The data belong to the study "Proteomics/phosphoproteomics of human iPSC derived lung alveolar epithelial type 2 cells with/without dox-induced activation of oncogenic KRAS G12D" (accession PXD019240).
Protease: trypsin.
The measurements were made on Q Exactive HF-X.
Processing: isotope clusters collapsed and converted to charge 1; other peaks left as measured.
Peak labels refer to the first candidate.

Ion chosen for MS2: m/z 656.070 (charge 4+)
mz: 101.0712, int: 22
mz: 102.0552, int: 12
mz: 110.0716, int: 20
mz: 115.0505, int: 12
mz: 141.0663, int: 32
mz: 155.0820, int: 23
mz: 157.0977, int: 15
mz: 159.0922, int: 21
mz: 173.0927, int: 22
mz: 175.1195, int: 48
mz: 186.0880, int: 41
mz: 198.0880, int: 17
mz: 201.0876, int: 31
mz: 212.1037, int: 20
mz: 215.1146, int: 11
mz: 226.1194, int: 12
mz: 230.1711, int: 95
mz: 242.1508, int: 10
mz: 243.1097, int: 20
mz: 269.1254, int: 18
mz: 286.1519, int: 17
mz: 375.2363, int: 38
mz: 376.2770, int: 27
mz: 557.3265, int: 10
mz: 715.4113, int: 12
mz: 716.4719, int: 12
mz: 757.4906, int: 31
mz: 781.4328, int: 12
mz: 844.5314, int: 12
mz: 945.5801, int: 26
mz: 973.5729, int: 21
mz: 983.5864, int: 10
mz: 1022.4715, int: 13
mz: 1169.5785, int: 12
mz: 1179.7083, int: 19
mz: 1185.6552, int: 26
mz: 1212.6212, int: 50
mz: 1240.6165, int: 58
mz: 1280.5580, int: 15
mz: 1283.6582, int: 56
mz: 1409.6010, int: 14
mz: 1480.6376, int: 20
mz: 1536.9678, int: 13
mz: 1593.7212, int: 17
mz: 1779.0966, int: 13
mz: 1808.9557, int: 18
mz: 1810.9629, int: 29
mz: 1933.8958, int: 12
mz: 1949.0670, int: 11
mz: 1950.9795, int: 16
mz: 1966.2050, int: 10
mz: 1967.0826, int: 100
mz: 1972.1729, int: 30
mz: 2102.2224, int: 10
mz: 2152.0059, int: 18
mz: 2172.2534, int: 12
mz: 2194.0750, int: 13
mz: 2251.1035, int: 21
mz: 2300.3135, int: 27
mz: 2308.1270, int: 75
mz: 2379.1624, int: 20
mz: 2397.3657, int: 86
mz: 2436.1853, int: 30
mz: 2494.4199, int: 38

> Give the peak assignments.
m/z 102.0552: E immonium
m/z 115.0505: b2
m/z 159.0922: W immonium
m/z 175.1195: y1
m/z 186.0880: b3
m/z 215.1146: a4
m/z 230.1711: tag ion
m/z 243.1097: b4
m/z 375.2363: y3
m/z 1022.4715: y8
m/z 1280.5580: y10
m/z 1409.6010: y11
m/z 1480.6376: y12
m/z 1593.7212: y13
m/z 1950.9795: y14
m/z 2194.0750: y16
m/z 2251.1035: y17
m/z 2308.1270: y18
m/z 2379.1624: y19
m/z 2436.1853: y20

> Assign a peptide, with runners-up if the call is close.
1. GGAGAGGGWK(tmt)LAEEESC(cam)REDVTR (99%)

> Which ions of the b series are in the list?
b2, b3 and b4.

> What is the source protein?
Golgi apparatus protein 1 (GLG1, Q92896), residues 102 to 124.

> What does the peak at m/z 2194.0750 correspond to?
At m/z 2194.0750 the ion is y16, which denotes the last 16 residues (GWKLAEEESCREDVTR), charge 1+.

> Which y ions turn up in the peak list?
y1, y3, y8, y10, y11, y12, y13, y14, y16, y17, y18, y19 and y20.